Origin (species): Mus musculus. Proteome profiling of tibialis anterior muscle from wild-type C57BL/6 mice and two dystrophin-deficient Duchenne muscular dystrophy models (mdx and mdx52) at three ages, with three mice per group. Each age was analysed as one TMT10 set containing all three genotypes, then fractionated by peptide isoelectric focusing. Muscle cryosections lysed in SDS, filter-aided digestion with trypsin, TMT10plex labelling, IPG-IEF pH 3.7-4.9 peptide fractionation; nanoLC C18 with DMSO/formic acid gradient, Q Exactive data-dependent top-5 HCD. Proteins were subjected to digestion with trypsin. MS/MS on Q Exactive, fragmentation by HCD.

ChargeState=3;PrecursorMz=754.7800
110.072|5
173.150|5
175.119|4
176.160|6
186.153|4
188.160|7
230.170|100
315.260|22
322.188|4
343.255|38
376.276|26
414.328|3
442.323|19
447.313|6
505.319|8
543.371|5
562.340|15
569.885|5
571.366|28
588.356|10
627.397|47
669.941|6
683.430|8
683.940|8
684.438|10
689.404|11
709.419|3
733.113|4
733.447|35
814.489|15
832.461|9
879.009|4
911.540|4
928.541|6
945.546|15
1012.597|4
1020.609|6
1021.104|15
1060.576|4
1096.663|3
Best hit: [TMT6plex]-IVEPLK[TMT6plex]DIE[Methyl]TM[Oxidation]EK[TMT6plex], 85%
Formula: C93[13C]12H179N18[15N]3O30S; Theoretical neutral mass: 2261.3161 Da; Matched intensity: 76%; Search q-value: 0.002; Protein match: Titin (Ttn, A2ASS6); Location: 14525-14537; Taxon: Mus musculus; Measured neutral mass: 2261.318 Da; Order taken from the database: P4-K6, E9-M11
Explained peaks:
* 230.170 = tag ion
* 315.260 = a1
* 343.255 = b1
* 376.276 = y1
* 414.328 = a2
* 442.323 = b2
* 505.319 = y2
* 543.371 = a3
* 569.885 = b6 2+
* 571.366 = b3
* 588.356 = y3-CH4SO
* 627.397 = b7 2+
* 683.430 = int. PLK[TMT6plex]D
* 683.940 = b8 2+
* 684.438 = b8 2+ 13C
* 689.404 = y4-CH4SO
* 733.447 = prec-CH4SO 3+
* 832.461 = y5-CH4SO
* 945.546 = y6-CH4SO
* 1060.576 = y7-CH4SO